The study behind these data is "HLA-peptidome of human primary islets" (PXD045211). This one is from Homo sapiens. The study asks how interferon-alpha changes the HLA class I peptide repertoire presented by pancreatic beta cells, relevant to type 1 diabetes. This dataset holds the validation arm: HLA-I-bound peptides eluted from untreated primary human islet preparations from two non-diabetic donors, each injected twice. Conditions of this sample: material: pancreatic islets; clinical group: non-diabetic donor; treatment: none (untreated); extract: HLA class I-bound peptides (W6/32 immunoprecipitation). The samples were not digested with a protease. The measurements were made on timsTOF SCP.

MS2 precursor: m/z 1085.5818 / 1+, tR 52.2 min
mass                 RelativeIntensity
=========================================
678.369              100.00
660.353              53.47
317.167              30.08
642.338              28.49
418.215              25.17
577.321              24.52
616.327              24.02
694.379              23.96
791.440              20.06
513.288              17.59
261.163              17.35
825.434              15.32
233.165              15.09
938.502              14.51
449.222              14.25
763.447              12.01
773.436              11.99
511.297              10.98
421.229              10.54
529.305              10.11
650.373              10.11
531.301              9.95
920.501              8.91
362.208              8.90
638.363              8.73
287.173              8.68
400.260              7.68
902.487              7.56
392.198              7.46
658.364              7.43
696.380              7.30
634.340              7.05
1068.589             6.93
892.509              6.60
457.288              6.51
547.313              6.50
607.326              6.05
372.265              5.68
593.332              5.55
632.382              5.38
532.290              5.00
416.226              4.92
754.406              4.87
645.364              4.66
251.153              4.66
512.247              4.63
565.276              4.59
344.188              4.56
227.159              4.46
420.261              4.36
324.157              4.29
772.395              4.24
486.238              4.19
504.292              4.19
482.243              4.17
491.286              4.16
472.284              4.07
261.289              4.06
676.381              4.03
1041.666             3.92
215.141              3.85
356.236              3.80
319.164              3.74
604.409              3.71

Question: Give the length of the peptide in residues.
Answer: 9 residues in total.

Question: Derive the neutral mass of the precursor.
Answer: Result 1084.575 Da; calc: (m/z − 1.00728) × 1.

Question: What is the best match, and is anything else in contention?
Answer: FIMGKTIEF
Confidence in the match: secure

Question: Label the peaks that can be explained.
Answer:
ion	m/z
b6	678.369
b6-H2O	660.353
int(MGK)	317.167
int(MGKT)	418.215
b5	577.321
y6	694.379
b7	791.440
b2	261.163
y7	825.434
a2	233.165
y8	938.502
b4	449.222
a7	763.447
b7-H2O	773.436
a4	421.229
a6	650.373
b8	920.501
int(GKT)	287.173
int(GKTI)	400.260
b8-H2O	902.487
b3	392.198
a8	892.509
int(TIE)	344.188
int(KTIE)	472.284
y6-H2O	676.381
int(TI)	215.141